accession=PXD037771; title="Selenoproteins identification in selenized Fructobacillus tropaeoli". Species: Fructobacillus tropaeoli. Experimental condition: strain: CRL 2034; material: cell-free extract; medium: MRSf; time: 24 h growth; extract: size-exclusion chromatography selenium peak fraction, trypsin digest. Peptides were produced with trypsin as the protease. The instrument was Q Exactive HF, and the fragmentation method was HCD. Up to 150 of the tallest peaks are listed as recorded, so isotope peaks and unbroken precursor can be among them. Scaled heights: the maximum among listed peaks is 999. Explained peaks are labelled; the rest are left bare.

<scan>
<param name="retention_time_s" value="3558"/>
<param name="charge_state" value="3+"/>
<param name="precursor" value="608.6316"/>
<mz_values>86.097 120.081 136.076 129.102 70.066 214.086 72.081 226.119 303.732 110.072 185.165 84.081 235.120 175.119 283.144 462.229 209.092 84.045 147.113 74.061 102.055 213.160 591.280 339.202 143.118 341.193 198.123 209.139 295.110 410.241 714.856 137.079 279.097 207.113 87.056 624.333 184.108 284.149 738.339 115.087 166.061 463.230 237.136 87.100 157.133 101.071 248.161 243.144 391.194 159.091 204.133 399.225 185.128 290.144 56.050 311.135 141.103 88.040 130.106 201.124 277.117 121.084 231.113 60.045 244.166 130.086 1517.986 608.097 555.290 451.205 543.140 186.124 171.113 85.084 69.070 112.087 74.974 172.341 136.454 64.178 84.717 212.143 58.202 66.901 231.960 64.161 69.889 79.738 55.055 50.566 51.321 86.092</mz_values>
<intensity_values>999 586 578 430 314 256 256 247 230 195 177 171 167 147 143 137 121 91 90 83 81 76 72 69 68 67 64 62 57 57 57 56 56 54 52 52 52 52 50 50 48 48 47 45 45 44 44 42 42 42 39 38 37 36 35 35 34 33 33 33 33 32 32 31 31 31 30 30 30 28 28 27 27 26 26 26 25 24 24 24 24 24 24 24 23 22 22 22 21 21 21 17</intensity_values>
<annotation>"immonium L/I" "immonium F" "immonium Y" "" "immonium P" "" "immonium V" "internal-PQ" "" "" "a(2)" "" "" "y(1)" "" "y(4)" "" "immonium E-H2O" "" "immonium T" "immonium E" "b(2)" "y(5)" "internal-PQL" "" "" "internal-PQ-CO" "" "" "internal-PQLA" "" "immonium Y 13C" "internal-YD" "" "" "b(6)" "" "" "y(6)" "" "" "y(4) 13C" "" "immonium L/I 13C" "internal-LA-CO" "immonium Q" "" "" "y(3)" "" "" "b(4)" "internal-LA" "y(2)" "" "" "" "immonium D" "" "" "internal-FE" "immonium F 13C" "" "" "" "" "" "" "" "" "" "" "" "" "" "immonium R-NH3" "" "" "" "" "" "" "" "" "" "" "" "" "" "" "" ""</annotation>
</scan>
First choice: IVGEPQLAYDFEATDR, probability 95%
Elemental formula: C81H122N20O28
Share of listed intensity explained: 57%
Cleavages seen: 9 of 15
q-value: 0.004
Neutral mass: 1822.873 Da
Peptide ends: one end was not made by the enzyme